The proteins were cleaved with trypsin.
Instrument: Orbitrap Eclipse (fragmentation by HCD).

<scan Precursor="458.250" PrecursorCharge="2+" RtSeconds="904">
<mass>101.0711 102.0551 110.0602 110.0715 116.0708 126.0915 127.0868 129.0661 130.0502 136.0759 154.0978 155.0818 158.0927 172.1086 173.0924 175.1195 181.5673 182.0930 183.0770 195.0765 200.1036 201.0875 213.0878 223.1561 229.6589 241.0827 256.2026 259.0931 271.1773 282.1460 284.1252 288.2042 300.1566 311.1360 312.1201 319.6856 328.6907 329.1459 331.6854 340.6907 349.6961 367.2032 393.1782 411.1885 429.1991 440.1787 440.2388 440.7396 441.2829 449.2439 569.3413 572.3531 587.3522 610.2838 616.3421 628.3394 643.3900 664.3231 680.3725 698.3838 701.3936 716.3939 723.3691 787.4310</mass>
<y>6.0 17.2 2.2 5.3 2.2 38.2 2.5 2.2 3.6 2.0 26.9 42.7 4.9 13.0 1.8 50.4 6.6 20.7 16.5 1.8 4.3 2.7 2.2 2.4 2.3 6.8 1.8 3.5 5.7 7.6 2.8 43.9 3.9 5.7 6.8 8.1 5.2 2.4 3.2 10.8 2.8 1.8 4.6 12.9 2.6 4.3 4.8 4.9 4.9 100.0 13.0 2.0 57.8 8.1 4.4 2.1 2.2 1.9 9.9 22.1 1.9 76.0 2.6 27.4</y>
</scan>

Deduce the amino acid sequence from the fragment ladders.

The precursor at m/z 458.250, charge 2+, has a neutral mass of 914.485 Da.

The y series is read from the C-terminus and starts from water plus a proton (19.018):
y1 175.1195: +156.1017 = R
y2 288.2042: +113.0847 = L/I
y4 587.3522: +299.1480 = maybe L/I + W; order not shown
y5 716.3939: +129.0417 = E
y6 787.4310: +71.0371 = A
Remainder from the last y ion to MH+: 128.06 = Q

b series, N-terminal residue first, counted from a proton (1.007):
b2 200.1036: +199.0963 = maybe A + Q; order not shown
b3 329.1459: +129.0423 = E

So far the sequence reads QAE{299.1480}LR, with masses in place of the unread parts. Read L as L or I.

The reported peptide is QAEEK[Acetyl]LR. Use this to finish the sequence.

299.1480: EK[Acetyl], 299.148 by calculation
The peptide's calculated mass is 914.482 Da.

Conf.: 0.99
Peaks accounted for: y1+ = 175.12, y2+ = 288.20, y4+ = 587.35, y5+ = 716.39, y6+ = 787.43, b2+ = 200.10, b3+ = 329.15, y1-NH3+ = 158.09, y2-NH3+ = 271.18, y3-NH3+ = 441.28, y4-H2O+ = 569.34, y5-H2O+ = 698.38, y5-H2O++ = 349.70, b2-H2O+ = 182.09, b2-NH3+ = 183.08, b3-H2O+ = 311.14, b3-NH3+ = 312.12, b4-H2O+ = 440.18, b5-H2O+ = 610.28, b6-H2O+ = 723.37, a1+ = 101.07, a2+ = 172.11, prec-H2O++ = 449.24, internal-AE-CO = 173.09, internal-AE = 201.09, internal-EE-H2O = 241.08, internal-EE = 259.09, internal-EK[Acetyl]-H2O = 282.15, internal-EK[Acetyl] = 300.16, internal-EEK[Acetyl]-H2O = 411.19, internal-EEK[Acetyl] = 429.20, imm E = 102.06, imm K(ac)-NH3 = 126.09